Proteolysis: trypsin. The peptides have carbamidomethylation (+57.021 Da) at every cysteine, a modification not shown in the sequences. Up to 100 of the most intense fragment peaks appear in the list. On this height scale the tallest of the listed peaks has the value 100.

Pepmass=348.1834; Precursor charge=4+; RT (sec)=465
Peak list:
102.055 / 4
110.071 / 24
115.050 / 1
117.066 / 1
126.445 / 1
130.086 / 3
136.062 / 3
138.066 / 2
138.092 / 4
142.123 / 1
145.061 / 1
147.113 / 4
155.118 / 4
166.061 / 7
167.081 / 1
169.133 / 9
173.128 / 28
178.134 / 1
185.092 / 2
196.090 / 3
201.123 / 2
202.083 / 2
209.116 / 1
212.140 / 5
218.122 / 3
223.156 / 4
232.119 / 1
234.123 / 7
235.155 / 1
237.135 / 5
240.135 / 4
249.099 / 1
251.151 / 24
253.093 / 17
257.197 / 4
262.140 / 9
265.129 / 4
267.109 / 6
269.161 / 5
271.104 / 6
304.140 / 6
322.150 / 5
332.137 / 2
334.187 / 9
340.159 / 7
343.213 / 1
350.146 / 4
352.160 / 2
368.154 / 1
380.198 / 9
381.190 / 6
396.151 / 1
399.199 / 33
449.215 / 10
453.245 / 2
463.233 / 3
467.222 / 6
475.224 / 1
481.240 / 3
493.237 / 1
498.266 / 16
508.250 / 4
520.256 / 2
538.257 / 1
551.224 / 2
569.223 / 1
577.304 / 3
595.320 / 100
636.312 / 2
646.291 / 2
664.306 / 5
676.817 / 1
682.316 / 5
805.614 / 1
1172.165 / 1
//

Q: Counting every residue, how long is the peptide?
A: Peptide length = 13 residues.

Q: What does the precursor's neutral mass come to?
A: 1388.704 Da, obtained as 4 × (m/z − 1.00728).

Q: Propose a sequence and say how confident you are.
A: {"LHETGGSIPVHDK": "confident"}

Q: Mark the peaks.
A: y1 at 147.113, y2 at 262.140, y3 at 399.199, y4 at 498.266, y5 at 595.320, b2 at 251.151, b4 at 481.240, b5 at 538.257, b7 at 682.316, y1-NH3 at 130.086, y3-H2O at 381.190, y5-H2O at 577.304, b4-H2O at 463.233, b4-H2O 2+ at 232.119, b5-H2O at 520.256, b7-H2O at 664.306, a2 at 223.156, a4 at 453.245, int. GG at 115.050, int. GS-CO at 117.066, int. GS at 145.061, int. SI-CO at 173.128, int. SI at 201.123, int. GGS at 202.083, int. VH at 237.135, int. HE-H2O at 249.099, int. HD at 253.093, int. HE at 267.109, int. PVH at 334.187, int. HET-H2O at 350.146, int. VHD at 352.160, int. HET at 368.154, int. PVHD at 449.215, imm. E at 102.055, imm. H at 110.071